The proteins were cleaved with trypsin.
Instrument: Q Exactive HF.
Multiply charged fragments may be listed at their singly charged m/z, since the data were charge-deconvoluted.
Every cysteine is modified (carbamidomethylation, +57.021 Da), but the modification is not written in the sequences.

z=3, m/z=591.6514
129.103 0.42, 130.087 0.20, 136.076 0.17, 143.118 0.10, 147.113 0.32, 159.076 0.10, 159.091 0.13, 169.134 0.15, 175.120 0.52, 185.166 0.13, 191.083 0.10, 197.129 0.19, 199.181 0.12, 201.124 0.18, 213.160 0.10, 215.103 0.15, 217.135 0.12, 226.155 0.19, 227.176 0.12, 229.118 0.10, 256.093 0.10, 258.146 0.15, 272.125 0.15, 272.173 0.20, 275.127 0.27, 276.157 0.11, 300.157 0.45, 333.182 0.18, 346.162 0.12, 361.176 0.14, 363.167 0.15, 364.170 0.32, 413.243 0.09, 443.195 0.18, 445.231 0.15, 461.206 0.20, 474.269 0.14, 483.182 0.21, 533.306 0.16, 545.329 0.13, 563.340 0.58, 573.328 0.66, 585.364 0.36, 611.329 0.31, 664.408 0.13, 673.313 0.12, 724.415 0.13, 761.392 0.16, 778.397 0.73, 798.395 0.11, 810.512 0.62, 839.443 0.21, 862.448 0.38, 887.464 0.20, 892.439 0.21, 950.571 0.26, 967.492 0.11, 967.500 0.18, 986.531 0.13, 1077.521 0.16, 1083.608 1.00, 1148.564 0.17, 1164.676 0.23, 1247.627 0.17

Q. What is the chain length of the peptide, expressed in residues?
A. 17 residues.

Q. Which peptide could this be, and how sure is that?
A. ADLIIVAGQNPGTNHPR
Reliability: very high
Other possibilities: none close

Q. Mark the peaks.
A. {"a2": 159.08, "y1": 175.12, "y2": 272.17, "b3": 300.16, "b4": 413.24, "y7": 778.40, "y8": 892.44, "y10": 1077.52, "y11": 1148.56, "y12": 1247.63}